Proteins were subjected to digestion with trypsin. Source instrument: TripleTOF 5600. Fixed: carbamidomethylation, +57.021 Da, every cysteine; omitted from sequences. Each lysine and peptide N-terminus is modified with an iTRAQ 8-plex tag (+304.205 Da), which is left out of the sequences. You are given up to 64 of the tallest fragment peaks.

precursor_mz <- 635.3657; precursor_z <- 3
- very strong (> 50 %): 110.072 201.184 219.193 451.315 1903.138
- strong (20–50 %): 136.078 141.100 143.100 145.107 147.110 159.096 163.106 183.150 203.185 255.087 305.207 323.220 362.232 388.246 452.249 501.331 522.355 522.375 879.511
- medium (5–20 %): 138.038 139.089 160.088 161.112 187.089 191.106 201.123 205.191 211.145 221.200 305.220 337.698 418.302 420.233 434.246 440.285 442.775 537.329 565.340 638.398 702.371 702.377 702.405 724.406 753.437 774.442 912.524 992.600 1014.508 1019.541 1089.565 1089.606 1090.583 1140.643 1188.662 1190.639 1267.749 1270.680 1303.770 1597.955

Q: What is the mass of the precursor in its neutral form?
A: (m/z − 1.00728) × 3 = 1903.075 Da.

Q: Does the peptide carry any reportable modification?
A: Yes. On the peptide: oxidation on M1.

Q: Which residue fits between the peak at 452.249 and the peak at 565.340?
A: A gap of 113.091 fits leucine or isoleucine (L/I), residue mass 113.084.

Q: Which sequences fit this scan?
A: {"M[+15.9949]IHPIIDELAK": "99%"}

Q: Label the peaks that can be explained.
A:
- 110.072: immonium H
- 451.315: y1
- 452.249: b1
- 522.355: y2
- 537.329: a2
- 565.340: b2
- 638.398: b3-CH4SO
- 702.377: b3
- 879.511: y5
- 912.524: b5
- 992.600: y6
- 1140.643: b7

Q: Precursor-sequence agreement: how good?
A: m/z (calc) = 635.3760; error = -16.2 ppm.

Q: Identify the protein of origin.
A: Thioredoxin domain-containing protein (Ahy_B08g092660, A0A444Y4E5), residues 114 to 124.